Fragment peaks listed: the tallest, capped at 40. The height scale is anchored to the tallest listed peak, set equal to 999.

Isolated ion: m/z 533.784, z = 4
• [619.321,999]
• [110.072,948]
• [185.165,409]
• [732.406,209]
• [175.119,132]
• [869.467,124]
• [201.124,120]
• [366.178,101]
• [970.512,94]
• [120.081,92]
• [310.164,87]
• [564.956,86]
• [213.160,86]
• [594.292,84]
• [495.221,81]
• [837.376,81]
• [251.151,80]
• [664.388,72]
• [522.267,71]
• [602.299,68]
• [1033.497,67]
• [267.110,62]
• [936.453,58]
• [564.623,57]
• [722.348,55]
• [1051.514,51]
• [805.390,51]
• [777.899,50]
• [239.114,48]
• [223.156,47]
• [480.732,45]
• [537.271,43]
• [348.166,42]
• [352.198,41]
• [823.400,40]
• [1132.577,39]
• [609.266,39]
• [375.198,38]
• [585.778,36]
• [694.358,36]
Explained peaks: y_1 175.119 | y_3 375.198 | y_4 522.267 | y_5 619.321 | y_5++ 310.164 | y_6 732.406 | y_7 869.467 | y_8 970.512 | y_13++ 777.899 | y_14+++ 564.623 | y_5-NH3 602.299 | int(HL-CO) 223.156 | int(TH) 239.114 | int(HL) 251.151 | int(HE) 267.110 | int(VHE-H2O) 348.166 | int(ITH) 352.198 | int(VHE) 366.178 | immonium H 110.072 | immonium F 120.081 | y_14+++ iso1 564.956
Matches:
#1 LIDVHEVQDITHLPFAER (0.55)
#2 LVDIHEVQDITHLPFAER (0.35)
Observed mass: 2131.107 Da

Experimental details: Proteolytic enzyme: trypsin. Fragmented by HCD.